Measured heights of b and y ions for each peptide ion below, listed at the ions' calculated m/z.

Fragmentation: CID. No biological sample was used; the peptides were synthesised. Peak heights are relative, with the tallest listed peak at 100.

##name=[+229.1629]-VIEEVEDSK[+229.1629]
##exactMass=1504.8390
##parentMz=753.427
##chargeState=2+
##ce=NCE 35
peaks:
329.239 26 (b1);
376.276 8 (y1);
442.323 17 (b2);
463.308 100 (y2);
571.365 27 (b3);
578.335 19 (y3);
589.311 1 (y8++);
700.408 40 (b4);
707.377 24 (y4);
799.476 20 (b5);
806.446 23 (y5);
928.519 20 (b6);
935.488 23 (y6);
1043.546 91 (b7);
1064.531 25 (y7);
1130.578 5 (b8);
1177.615 40 (y8)

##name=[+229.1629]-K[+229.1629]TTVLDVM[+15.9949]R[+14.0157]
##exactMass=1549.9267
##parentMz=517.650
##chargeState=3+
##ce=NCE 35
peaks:
189.135 3 (y1);
294.218 3 (b1++);
344.742 2 (b2++);
381.713 2 (y6++);
395.265 8 (b3++);
435.238 14 (y3);
444.800 5 (b4++);
501.342 4 (b5++);
550.265 1 (y4);
558.855 100 (b6++);
608.389 9 (b7++);
663.349 2 (y5);
681.907 6 (b8++);
688.476 2 (b2);
762.418 2 (y6)

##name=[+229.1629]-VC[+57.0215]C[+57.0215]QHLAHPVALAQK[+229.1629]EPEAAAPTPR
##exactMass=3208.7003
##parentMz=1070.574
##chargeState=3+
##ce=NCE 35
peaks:
457.712 4 (b5++);
470.272 2 (y4);
489.269 2 (b2);
514.254 4 (b6++);
541.309 6 (y5);
549.773 4 (b7++);
618.302 6 (b8++);
666.829 1 (b9++);
683.383 10 (y7);
698.393 3 (y11++);
716.363 6 (b10++);
751.882 5 (b11++);
762.423 3 (y12++);
777.359 5 (b4);
797.941 4 (y13++);
843.942 4 (b13++);
890.002 5 (y15++);
907.971 5 (b14++);
909.479 18 (y9);
914.417 12 (b5);
988.062 45 (y17++);
1027.501 25 (b6);
1038.521 100 (y10);
1056.592 9 (y18++);
1086.600 6 (b15++);
1092.110 6 (y19++);
1098.539 11 (b7);
1148.652 2 (y20++);
1151.122 22 (b16++);
1217.182 4 (y21++);
1235.598 15 (b8);
1264.169 8 (b18++);
1281.211 2 (y22++);
1299.688 2 (b19++);
1335.206 6 (b20++);
1361.226 3 (y23++);
1370.725 12 (b21++);
1395.779 4 (y11);
1441.242 5 (y24++);
1518.302 7 (b24++);
1523.838 6 (y12);
1594.875 4 (y13);
1615.840 2 (b12);
1686.877 1 (b13);
1707.959 2 (y14);
1778.996 2 (y15);
1814.936 2 (b14);
1975.117 4 (y17)

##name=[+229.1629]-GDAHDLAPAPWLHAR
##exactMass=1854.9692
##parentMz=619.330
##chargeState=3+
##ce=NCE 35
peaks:
246.156 1 (y2);
248.653 4 (y4++);
305.661 7 (b4++);
363.174 65 (b5++);
383.215 3 (y3);
390.219 27 (y6++);
402.219 15 (b2);
419.716 60 (b6++);
425.738 2 (y7++);
455.235 100 (b7++);
473.256 6 (b3);
474.264 28 (y8++);
496.299 3 (y4);
503.761 8 (b8++);
509.783 5 (y9++);
539.280 17 (b9++);
566.325 7 (y10++);
587.806 26 (b10++);
680.846 2 (b11++);
682.378 2 (y5);
725.342 6 (b5);
727.886 9 (y13++);
737.388 2 (b12++);
779.431 28 (y6);
785.400 2 (y14++);
805.917 2 (b13++);
838.426 3 (b6);
841.436 5 (b14++);
850.468 12 (y7);
909.463 27 (b7);
947.521 69 (y8);
1018.558 8 (y9);
1077.553 1 (b9);
1131.642 2 (y10)

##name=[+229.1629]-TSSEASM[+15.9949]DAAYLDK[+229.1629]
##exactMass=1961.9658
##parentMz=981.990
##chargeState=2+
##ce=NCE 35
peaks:
331.218 5 (b1);
376.276 61 (y1);
418.250 5 (b2);
491.303 12 (y2);
505.282 4 (b3);
586.297 1 (y8++);
604.387 14 (y3);
634.325 26 (b4);
705.362 19 (b5);
729.853 1 (y11++);
767.450 23 (y4);
773.369 2 (y12++);
792.394 13 (b6);
816.885 2 (y13++);
838.487 15 (y5);
909.524 100 (y6);
939.429 6 (b7);
1024.551 12 (y7);
1054.456 58 (b8);
1125.493 10 (b9);
1171.587 4 (y8);
1196.530 14 (b10);
1258.619 12 (y9);
1329.656 12 (y10);
1359.594 13 (b11);
1458.698 2 (y11);
1472.678 9 (b12);
1545.730 4 (y12);
1587.705 42 (b13);
1632.762 6 (y13)

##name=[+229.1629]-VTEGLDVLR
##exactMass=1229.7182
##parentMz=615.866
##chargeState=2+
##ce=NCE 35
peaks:
175.119 4 (y1);
288.203 3 (y2);
329.239 13 (b1);
387.271 66 (y3);
430.286 5 (b2);
451.751 1 (y8++);
502.298 4 (y4);
559.329 22 (b3);
672.404 21 (y6);
729.434 7 (b5);
801.446 5 (y7);
844.461 100 (b6);
902.494 29 (y8);
943.530 23 (b7);
1056.614 18 (b8)

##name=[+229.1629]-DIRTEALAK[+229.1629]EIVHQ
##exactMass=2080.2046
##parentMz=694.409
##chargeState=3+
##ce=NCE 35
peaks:
248.648 4 (y4++);
284.135 12 (y2);
345.197 23 (b1);
383.204 4 (y3);
422.740 7 (b5++);
458.281 5 (b2);
496.288 5 (y4);
514.801 4 (b7++);
527.316 2 (y7++);
550.319 4 (b8++);
614.382 2 (b3);
625.330 5 (y5);
683.898 4 (y10++);
715.430 2 (b4);
728.948 7 (b9++);
793.469 21 (b10++);
812.473 4 (y12++);
844.473 4 (b5);
850.011 59 (b11++);
869.015 70 (y13++);
899.546 100 (b12++);
968.075 20 (b13++);
1166.709 2 (y8);
1237.747 4 (y9)

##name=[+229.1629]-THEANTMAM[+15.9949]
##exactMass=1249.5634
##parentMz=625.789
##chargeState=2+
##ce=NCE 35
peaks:
237.090 8 (y2);
368.131 3 (y3);
391.703 100 (b5++);
442.227 18 (b6++);
460.684 1 (y8++);
468.277 3 (b2);
469.179 4 (y4);
507.747 14 (b7++);
543.266 53 (b8++);
583.221 3 (y5);
597.319 10 (b3);
668.357 5 (b4);
782.399 6 (b5);
883.447 6 (b6);
1014.488 21 (b7);
1085.525 14 (b8)

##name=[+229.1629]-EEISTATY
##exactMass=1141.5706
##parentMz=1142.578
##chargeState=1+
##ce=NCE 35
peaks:
359.213 19 (b1);
488.255 95 (b2);
601.339 81 (b3);
688.371 52 (b4);
784.372 1 (y7);
789.419 67 (b5);
860.456 100 (b6);
961.504 69 (b7)

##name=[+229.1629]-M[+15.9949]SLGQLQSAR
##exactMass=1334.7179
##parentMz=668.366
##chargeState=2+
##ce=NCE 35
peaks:
246.156 8 (y2);
287.669 5 (y5++);
333.188 20 (y3);
377.206 40 (b1);
436.751 6 (y8++);
461.247 17 (y4);
464.238 16 (b2);
574.331 12 (y5);
577.322 32 (b3);
634.343 11 (b4);
702.389 10 (y6);
759.411 65 (y7);
762.402 29 (b5);
872.495 37 (y8);
875.486 38 (b6);
959.527 100 (y9);
1003.544 41 (b7);
1090.576 13 (b8);
1161.614 25 (b9)

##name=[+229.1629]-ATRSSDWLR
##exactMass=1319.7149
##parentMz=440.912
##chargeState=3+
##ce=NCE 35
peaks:
175.119 10 (y1);
279.682 8 (b3++);
288.203 5 (y2);
301.207 2 (b1);
323.198 2 (b4++);
366.714 2 (b5++);
382.190 1 (y6++);
402.255 4 (b2);
424.227 100 (b6++);
474.282 41 (y3);
510.765 1 (y8++);
517.267 25 (b7++);
573.809 30 (b8++);
589.309 6 (y4);
676.341 3 (y5);
763.373 4 (y6)

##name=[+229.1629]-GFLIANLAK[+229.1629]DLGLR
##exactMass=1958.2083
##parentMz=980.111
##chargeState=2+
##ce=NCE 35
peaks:
287.192 3 (b1);
345.224 3 (y3);
434.260 22 (b2);
458.309 76 (y4);
547.344 32 (b3);
557.861 1 (y8++);
573.336 9 (y5);
650.401 4 (y10++);
660.428 28 (b4);
693.947 2 (b9++);
706.943 3 (y11++);
731.465 15 (b5);
751.461 12 (b10++);
763.485 3 (y12++);
808.003 7 (b11++);
836.514 6 (b12++);
837.019 7 (y13++);
845.508 14 (b6);
893.056 16 (b13++);
930.593 11 (y6);
958.592 17 (b7);
1001.630 18 (y7);
1029.629 6 (b8);
1114.715 11 (y8);
1228.757 20 (y9);
1299.795 43 (y10);
1386.887 10 (b9);
1412.879 22 (y11);
1501.914 100 (b10);
1525.963 10 (y12);
1614.998 5 (b11);
1672.020 4 (b12);
1673.031 7 (y13);
1785.104 15 (b13)

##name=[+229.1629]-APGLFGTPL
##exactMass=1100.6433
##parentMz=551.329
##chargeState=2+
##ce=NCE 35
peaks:
229.155 52 (y2);
301.207 3 (b1);
330.202 1 (y3);
387.224 3 (y4);
455.282 1 (b3);
534.292 10 (y5);
568.366 3 (b4);
647.376 2 (y6);
704.398 3 (y7);
715.434 4 (b5);
772.456 2 (b6);
801.451 3 (y8);
873.503 100 (b7)